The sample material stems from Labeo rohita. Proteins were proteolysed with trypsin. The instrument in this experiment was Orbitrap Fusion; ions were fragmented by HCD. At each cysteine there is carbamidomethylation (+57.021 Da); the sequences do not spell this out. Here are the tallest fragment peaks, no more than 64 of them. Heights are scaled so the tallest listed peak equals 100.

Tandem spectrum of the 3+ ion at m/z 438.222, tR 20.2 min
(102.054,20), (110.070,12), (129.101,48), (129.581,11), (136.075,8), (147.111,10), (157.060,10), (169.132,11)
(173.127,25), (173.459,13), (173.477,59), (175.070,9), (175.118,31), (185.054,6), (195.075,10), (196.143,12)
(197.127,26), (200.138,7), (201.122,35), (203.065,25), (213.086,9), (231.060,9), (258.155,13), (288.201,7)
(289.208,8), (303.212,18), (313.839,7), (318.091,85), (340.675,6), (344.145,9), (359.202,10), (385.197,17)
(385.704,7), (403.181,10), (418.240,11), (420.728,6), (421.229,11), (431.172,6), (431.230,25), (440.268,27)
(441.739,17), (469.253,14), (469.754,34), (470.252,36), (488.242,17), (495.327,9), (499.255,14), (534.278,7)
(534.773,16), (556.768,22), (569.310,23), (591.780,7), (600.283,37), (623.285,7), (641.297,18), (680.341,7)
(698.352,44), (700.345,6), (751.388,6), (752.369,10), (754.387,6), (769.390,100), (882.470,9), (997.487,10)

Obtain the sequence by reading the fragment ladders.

Precursor m/z = 438.222, charge = 3+, neutral mass = 1311.644 Da.

With water plus a proton (19.018) as the starting point, the y ladder from the C-terminus reads:
y1 147.111: +128.093 = K
y2 303.212: +156.101 = R
y3 440.268: +137.056 = H
y4 569.310: +129.042 = E
y5 698.352: +129.042 = E
y6 769.390: +71.038 = A
y7 882.470: +113.080 = L/I
y8 997.487: +115.017 = D
End of the y ladder to MH+: 315.16 = a gap, left open

From the N-terminus, the b series, with one proton (1.007) as its origin:
b2 201.122: +200.115 = tentatively L/I + S, or T + V, order unknown
b4 431.172: +230.050 = a gap consistent with D + D

Across the two ladders, b 201.122 to the complement of y 997.487: 115.05 = D

What the steps support is [gap 200.115]DDLAEEHRK; they leave the rest open. Read L as L or I.

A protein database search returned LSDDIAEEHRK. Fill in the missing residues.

The gap of 200.115 is LS, calculated 200.116.
The peptide's calculated mass is 1311.642 Da.

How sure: 99%
Peaks accounted for: 102.054: imm. E | 110.070: imm. H | 129.101: y1-H2O+ | 147.111: y1+ | 173.127: a2+ | 201.122: b2+ | 303.212: y2+ | 318.091: internal SDD | 340.675: y5-H2O++ | 385.197: y6++ | 403.181: a4+ | 431.172: b4+ | 440.268: y3+ | 441.739: y7++ | 499.255: y8++ | 556.768: y9++ | 569.310: y4+ | 600.283: y10++ | 680.341: y5-H2O+ | 698.352: y5+ | 751.388: y6-H2O+ | 752.369: y6-NH3+ | 769.390: y6+ | 882.470: y7+ | 997.487: y8+